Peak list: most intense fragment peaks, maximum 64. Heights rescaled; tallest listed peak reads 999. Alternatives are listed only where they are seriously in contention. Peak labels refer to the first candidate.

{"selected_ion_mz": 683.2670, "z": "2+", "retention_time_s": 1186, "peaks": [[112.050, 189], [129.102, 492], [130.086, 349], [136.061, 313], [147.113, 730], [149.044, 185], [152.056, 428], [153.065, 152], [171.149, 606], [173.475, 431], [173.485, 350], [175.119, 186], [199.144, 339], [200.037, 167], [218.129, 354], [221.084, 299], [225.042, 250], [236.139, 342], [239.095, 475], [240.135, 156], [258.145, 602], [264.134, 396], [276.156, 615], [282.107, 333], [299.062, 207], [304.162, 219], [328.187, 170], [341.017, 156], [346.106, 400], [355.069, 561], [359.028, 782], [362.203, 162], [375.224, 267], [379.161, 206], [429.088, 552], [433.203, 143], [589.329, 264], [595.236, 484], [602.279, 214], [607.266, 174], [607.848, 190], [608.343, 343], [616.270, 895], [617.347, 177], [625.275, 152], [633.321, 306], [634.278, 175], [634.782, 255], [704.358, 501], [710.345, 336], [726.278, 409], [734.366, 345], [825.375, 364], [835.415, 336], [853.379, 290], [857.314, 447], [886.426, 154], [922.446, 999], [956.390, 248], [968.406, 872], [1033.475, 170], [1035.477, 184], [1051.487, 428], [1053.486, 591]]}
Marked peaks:
| m/z | ion |
|---|---|
| 175.119 | y1 +R |
| 304.162 | y2 +E |
| 433.203 | y3 +E |
| 633.321 | y5 +SI |
| 734.366 | y6 +T |
| 835.415 | y7 +T |
| 922.446 | y8 +S |
| 1051.487 | y9 +E |
| 1033.475 | y9-H2O |
| 346.106 | b3-H3PO4 |
| 634.278 | p-H3PO4++ |
| 634.782 | p-H3PO4++ isotope |
Ranking:
1. S(+79.97)M(+15.99)ESTTSIEER (0.99)
PTMs: phosphorylation on S1 and oxidation on M2
Mass error: +2.0 ppm
Matched intensity: 17%
Bond coverage: 8 of 10
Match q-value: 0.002
From protein: NifU family protein (K1I37_07530, T0BL08)
Precursor neutral mass: 1364.519 Da
Order taken from the database: S1-M2, S7-I8

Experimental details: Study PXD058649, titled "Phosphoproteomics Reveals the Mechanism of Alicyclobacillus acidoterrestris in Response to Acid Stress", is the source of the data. organism=Alicyclobacillus acidoterrestris. Conditions of this sample: material: cells; medium: AAM medium. Proteins were proteolysed with trypsin. Measured on Q Exactive HF (HCD).